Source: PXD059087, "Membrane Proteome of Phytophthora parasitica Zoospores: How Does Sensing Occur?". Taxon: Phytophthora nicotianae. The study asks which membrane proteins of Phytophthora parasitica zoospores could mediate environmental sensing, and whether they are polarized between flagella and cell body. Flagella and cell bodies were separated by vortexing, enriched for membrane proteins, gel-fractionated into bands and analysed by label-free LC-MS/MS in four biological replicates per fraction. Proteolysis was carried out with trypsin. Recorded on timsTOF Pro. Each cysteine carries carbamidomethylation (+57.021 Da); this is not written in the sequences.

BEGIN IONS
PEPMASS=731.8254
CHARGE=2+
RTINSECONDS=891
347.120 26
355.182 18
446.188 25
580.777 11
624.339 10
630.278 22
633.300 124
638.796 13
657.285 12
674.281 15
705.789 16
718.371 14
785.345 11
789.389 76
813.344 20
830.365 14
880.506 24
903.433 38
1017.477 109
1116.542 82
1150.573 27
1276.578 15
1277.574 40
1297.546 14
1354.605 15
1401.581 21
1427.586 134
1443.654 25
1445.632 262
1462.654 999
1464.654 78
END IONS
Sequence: WCVNNGVGDQASR
Match confidence: 99%
Other possibilities: none
Precursor mass error: -3.9 ppm
Matched intensity: 68%
Backbone bonds with an ion: 6 of 12
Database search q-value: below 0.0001
Assignments:
ion	m/z
precursor	1462.65
y6	633.30
y10	1017.48
y11	1116.54
y8	789.39
y9	903.43
b2	347.12
b3	446.19
y12-NH3 2+	630.28
b7-NH3	813.34
b5	674.28
y12	1276.58
b7	830.37
y12 2+	638.80